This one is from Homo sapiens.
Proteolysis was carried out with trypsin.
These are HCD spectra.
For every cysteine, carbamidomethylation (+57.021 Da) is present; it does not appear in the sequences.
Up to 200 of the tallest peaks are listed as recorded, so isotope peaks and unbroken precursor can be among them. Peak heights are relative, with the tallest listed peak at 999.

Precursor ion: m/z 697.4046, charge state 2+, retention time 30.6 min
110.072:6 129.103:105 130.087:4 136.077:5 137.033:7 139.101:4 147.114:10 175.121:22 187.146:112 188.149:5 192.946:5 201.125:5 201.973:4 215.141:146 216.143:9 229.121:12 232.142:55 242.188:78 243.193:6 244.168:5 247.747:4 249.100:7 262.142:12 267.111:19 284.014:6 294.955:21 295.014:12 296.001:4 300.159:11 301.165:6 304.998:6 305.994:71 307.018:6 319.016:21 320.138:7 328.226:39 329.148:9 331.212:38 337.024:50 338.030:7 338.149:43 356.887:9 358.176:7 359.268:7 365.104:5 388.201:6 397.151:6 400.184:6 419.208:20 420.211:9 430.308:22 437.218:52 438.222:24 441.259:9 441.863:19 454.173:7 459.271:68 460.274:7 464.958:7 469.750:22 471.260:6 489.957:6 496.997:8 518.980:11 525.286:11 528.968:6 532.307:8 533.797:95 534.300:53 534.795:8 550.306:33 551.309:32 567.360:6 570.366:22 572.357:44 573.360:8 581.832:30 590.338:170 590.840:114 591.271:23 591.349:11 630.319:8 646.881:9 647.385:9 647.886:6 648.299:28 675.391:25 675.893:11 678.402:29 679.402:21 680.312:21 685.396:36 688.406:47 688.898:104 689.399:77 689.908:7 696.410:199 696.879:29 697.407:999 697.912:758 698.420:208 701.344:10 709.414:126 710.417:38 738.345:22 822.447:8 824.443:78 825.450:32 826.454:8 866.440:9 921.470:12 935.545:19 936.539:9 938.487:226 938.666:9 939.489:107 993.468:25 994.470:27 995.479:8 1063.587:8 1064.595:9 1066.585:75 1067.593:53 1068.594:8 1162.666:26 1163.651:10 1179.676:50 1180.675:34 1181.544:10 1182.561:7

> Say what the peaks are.
175.121 (y1 +R), 232.142 (y2 +G), 331.212 (y3 +V), 459.271 (y4 +Q), 572.357 (y5 +I), 709.414 (y6 +H), 824.443 (y7 +D), 938.487 (y8 +N), 469.750 (y8^2), 1066.585 (y9 +K), 533.797 (y9^2), 1179.676 (y10 +L), 590.338 (y10^2), 646.881 (y11^2 +L), 215.141 (b2 +TL), 328.226 (b3 +L), 570.366 (b5 +KN), 685.396 (b6 +D), 822.447 (b7 +H), 935.545 (b8 +I), 1063.587 (b9 +Q), 532.307 (b9^2), 1162.666 (b10 +V), 581.832 (b10^2), 441.259 (y4-H2O), 921.470 (y8-NH3), 525.286 (y9-NH3^2), 187.146 (a2), 688.406 (p-H2O^2), 688.898 (p-NH3^2), 697.407 (p^2), 242.188 (internal-LK), 358.176 (internal-KND), 471.260 (internal-LKND), 110.072 (immonium H), 188.149 (a2 13C), 216.143 (b2 13C), 243.193 (internal-LK 13C), 460.274 (y4 13C), 534.300 (y9^2 13C), 573.360 (y5 13C), 590.840 (y10^2 13C), 647.385 (y11^2 13C), 647.886 (y11^2 13C2), 689.399 (p-NH3^2 13C), 697.912 (p^2 13C), 698.420 (p^2 13C2), 710.417 (y6 13C), 825.450 (y7 13C), 826.454 (y7 13C2), 939.489 (y8 13C), 1064.595 (b9 13C), 1067.593 (y9 13C), 1068.594 (y9 13C2), 1180.675 (y10 13C)

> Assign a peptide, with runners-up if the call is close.
TLLKNDHIQVGR, 99%

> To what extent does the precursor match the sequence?
The deviation from the calculated m/z of 697.3991 is +7.8 ppm.

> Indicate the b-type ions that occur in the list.
b2, b3, b5, b6, b7, b8, b9 and b10.